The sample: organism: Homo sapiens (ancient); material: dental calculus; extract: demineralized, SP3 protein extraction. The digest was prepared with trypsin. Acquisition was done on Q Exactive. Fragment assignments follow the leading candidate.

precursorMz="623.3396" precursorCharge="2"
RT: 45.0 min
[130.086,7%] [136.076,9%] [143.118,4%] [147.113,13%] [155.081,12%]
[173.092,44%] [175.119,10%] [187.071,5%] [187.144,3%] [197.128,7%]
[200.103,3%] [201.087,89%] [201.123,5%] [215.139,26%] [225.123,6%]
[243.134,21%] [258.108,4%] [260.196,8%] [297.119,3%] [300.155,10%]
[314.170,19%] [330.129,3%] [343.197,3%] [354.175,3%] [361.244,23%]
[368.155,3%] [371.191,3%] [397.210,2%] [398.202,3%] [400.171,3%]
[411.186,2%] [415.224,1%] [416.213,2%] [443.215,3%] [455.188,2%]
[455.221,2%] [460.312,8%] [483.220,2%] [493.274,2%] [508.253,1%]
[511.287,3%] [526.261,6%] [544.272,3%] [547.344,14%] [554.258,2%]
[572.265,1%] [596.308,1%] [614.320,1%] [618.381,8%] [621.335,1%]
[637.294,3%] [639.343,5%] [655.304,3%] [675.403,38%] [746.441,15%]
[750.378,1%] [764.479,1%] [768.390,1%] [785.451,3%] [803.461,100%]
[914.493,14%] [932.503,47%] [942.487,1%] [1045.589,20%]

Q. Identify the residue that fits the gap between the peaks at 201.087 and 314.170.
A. Delta = 113.083; match: leucine or isoleucine (L/I) (residue mass 113.084).

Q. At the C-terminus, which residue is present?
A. Lysine, i.e. K.

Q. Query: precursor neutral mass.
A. The expression (m/z − 1.00728) × 2 evaluates to 1244.665 Da.

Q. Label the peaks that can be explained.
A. y1 147.113; y2 260.196; y5 547.344; y6 618.381; y7 675.403; y8 746.441; y9 803.461; y10 932.503; y11 1045.589; b2 201.087; b3 314.170; b4 443.215; y1-NH3 130.086; y9-H2O 785.451; y10-H2O 914.493; a2 173.092; internal EG 187.071; internal AGA 200.103; internal TV 201.123; internal Q[Deamidated]L-CO 215.139; internal Q[Deamidated]L 243.134; internal EGA 258.108; internal LEG 300.155; internal LEGA 371.191

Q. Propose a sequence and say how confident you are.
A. AQ[Deamidated]LEGAGATVSLK
Match confidence: 0.98

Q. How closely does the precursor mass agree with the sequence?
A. Calculated m/z: 623.3379; error: +2.7 ppm.

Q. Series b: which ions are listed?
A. b2, b3 and b4.

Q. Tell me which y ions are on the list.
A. y1, y2, y5, y6, y7, y8, y9, y10 and y11.

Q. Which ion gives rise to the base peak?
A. You are looking at y9 at m/z 803.461, which corresponds to the last 9 residues (GAGATVSLK), charge 1+.